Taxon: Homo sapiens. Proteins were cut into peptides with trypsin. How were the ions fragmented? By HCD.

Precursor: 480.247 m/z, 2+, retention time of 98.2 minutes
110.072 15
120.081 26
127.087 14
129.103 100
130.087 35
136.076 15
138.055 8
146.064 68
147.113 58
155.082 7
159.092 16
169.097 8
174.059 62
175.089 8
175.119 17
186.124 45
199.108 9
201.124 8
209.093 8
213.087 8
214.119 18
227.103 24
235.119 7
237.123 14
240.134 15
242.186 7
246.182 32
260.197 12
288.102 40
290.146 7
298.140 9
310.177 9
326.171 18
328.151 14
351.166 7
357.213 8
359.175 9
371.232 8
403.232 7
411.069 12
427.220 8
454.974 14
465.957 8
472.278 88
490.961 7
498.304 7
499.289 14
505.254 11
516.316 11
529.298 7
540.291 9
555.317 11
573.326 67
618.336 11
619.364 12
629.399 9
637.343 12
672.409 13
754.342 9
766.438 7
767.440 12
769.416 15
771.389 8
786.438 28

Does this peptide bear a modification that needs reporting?
Yes, the following: acetylation on the N-terminus.

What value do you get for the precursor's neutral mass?
A neutral mass of 958.479 Da follows from (m/z − 1.00728) × 2.

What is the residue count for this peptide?
Residues: 8.

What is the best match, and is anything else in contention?
(ac)-MNVTPEVK 99%

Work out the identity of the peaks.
[(147.113, "y(1)"), (246.182, "y(2)"), (472.278, "y(4)"), (573.326, "y(5)"), (786.438, "y(7)"), (174.059, "b(1)"), (288.102, "b(2)"), (129.103, "y(1)-H2O"), (130.087, "y(1)-NH3"), (357.213, "y(3)-H2O"), (555.317, "y(5)-H2O"), (769.416, "y(7)-NH3"), (146.064, "a(1)"), (359.175, "a(3)"), (186.124, "internal NV-CO"), (199.108, "internal TP"), (201.124, "internal VT"), (209.093, "internal PE-H2O"), (214.119, "internal NV"), (227.103, "internal PE"), (326.171, "internal PEV"), (328.151, "internal TPE"), (427.220, "internal VTPE")]

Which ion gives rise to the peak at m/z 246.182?
That's y(2) at m/z 246.182, in other words the last 2 residues (VK), charge 1+.

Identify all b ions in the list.
b1 and b2.

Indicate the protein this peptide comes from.
G patch domain-containing protein 4 (GPATCH4, Q5T3I0), residues 1 to 8.